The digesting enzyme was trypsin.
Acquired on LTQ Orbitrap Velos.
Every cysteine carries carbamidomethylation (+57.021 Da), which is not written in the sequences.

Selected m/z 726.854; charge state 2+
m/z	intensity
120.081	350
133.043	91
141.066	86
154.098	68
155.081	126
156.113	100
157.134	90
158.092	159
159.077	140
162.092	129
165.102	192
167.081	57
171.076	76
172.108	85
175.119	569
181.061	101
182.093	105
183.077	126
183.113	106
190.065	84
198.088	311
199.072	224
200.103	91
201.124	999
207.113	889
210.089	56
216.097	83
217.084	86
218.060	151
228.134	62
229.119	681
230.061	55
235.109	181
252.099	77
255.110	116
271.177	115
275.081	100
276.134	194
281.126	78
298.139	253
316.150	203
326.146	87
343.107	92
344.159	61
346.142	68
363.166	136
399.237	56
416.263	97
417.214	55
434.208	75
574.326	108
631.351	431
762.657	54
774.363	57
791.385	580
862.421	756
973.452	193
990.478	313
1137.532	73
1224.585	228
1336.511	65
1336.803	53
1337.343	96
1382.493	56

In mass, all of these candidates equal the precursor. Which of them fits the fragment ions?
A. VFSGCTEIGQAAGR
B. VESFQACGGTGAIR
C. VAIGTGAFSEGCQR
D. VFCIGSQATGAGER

The answer is B. Matched b and y ions by option: 1 for A, 11 for B, 2 for C and 1 for D.

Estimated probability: 0.99
Matched peaks: y1 = 175.119, y4 = 416.263, y6 = 574.326, y7 = 631.351, y8 = 791.385, y9 = 862.421, y10 = 990.478, y11 = 1137.532, y12 = 1224.585, b2 = 229.119, b3 = 316.150, y1-NH3 = 158.092, y2-NH3 = 271.177, y4-NH3 = 399.237, y8-NH3 = 774.363, y10-NH3 = 973.452, b3-H2O = 298.139, a2 = 201.124, internal-GT-H2O = 141.066, internal-GT = 159.077, internal-QA-CO = 172.108, internal-CG-CO = 190.065, internal-GGT-H2O = 198.088, internal-ES-H2O = 199.072, internal-QA = 200.103, internal-SF-CO = 207.113, internal-GGT = 216.097, internal-ES = 217.084, internal-CG = 218.060, internal-SF = 235.109, internal-CGG = 275.081, internal-FQ = 276.134, internal-SFQ = 363.166, immonium F = 120.081, immonium C(cam) = 133.043